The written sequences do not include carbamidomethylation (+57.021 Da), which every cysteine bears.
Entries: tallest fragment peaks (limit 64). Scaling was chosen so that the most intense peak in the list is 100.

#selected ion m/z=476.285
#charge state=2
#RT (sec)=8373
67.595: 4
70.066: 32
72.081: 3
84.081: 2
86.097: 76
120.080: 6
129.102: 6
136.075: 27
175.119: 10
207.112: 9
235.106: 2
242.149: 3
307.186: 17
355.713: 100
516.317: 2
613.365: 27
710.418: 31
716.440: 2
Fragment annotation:
175.119,y1 +R
516.317,y4 +LLD
613.365,y5 +P
307.186,y5^2+
710.418,y6 +P
355.713,y6^2+
242.149,b3 +AGL
70.066,P immonium
86.097,L/I immonium
Call: AGLPPLLDR, 99%
Calculated monoisotopic mass: 950.5549 Da
Matched intensity: 83%
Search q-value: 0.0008
Order taken from the database: A1-L3, L6-D8

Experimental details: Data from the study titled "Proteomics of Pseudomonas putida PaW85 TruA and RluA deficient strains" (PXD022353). The biological source of the sample is Pseudomonas putida KT2440. Sample conditions: strain: PaW85 (KT2440 isogenic); material: whole cells; genotype: truA deletion; medium: M9 glucose + casamino acids; time: mid-log phase. Enzymatic digestion was performed using trypsin. The instrument was LTQ Orbitrap XL.